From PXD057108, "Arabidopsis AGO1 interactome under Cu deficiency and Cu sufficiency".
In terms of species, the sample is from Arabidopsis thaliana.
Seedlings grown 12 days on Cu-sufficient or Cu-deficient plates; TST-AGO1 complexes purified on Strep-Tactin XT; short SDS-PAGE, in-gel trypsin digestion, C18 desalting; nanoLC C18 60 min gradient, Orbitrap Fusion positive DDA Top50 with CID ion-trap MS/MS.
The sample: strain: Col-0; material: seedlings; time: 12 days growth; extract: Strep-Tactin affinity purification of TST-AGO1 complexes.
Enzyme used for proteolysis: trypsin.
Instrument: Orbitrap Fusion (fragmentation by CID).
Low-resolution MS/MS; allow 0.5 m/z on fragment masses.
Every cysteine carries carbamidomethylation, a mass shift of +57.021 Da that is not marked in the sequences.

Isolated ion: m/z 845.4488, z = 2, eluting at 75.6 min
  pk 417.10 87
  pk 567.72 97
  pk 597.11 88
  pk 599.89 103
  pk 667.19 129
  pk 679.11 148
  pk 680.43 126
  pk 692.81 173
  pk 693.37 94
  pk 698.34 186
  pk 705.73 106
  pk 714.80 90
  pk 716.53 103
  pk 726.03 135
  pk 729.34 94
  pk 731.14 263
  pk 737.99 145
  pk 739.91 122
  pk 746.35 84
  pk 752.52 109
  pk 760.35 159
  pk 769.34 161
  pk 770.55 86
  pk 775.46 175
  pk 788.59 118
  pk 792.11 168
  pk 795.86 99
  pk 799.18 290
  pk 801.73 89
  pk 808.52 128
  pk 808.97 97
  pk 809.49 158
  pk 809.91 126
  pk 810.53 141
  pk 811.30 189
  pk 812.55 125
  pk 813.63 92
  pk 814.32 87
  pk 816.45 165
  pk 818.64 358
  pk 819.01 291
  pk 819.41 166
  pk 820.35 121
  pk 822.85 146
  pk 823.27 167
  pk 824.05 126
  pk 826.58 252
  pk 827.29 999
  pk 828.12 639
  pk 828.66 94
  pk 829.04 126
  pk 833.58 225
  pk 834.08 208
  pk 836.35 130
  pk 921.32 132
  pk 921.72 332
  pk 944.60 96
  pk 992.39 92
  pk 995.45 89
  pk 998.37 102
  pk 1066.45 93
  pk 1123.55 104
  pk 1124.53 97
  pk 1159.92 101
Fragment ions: {"y6+": 698.34, "y7+": 769.34, "b9+": 808.52, "precursor-H2O++": 836.35, "b10+": 921.72, "y9+": 995.45, "y10+": 1066.45, "b12+": 1123.55}
Assignment: VEPAVGAALLAMNFLSS (confidence 0.90)
Mods: none
Molecular formula: C76H124N18O23S
Calculated mass: 1688.8807 Da
Error: +1.4 ppm
Cleavages seen: 6 of 16